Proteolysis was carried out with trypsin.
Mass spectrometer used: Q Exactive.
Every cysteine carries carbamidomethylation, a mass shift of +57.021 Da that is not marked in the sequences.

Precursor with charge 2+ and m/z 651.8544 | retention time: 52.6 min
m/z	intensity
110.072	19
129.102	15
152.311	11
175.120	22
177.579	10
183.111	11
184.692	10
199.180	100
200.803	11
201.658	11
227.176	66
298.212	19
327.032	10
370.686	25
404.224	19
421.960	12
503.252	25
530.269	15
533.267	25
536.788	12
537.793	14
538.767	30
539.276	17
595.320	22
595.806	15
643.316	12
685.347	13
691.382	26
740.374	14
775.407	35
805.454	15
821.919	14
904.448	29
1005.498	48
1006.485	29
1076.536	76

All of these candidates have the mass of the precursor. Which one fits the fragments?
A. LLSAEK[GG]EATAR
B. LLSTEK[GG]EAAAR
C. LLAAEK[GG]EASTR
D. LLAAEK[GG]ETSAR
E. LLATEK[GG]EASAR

(E)

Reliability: 99%
Fragment annotation: a2 at 199.180; y9 at 1076.536; b2 at 227.176; y8 at 1005.498; y6 at 775.407; y9²⁺ at 538.767; y7 at 904.448; y5 at 533.267; y8²⁺ at 503.252; y1 at 175.120; y10²⁺ at 595.320; b3 at 298.212; y4 at 404.224